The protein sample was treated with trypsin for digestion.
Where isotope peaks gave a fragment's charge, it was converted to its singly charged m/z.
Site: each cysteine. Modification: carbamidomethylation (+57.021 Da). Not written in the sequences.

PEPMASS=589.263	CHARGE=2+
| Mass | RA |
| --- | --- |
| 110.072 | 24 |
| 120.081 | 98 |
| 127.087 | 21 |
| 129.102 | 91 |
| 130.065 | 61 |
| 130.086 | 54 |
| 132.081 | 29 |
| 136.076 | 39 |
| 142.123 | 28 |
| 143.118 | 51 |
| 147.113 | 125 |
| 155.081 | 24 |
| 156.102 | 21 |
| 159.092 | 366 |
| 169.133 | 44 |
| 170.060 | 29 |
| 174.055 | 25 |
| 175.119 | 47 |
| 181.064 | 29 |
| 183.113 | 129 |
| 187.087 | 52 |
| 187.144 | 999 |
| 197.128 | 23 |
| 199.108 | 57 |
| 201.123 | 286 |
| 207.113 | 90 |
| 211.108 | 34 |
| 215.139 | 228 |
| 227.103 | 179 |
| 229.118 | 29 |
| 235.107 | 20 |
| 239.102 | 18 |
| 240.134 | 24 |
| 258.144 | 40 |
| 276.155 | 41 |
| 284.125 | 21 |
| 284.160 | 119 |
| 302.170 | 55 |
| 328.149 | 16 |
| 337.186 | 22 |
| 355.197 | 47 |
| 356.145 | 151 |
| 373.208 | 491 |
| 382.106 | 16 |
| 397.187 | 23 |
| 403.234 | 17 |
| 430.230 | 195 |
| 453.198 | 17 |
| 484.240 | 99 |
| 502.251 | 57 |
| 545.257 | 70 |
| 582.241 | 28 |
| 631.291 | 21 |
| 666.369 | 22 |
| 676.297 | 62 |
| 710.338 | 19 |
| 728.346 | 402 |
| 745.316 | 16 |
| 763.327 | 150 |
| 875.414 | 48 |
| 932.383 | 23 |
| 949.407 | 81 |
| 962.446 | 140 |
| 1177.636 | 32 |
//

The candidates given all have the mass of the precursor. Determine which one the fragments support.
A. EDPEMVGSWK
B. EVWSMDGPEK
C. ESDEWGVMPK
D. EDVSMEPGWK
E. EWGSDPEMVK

B.

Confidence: 99%
Peak labels:
129.102 y1-H2O
130.086 y1-NH3
147.113 y1
159.092 imm W
201.123 a2
211.108 b2-H2O
229.118 b2
258.144 y2-H2O
276.155 y2
284.125 int. GPE
355.197 y3-H2O
373.208 y3
397.187 b3-H2O
430.230 y4
545.257 y5
676.297 y6
745.316 y7-H2O
763.327 y7
932.383 y8-NH3
949.407 y8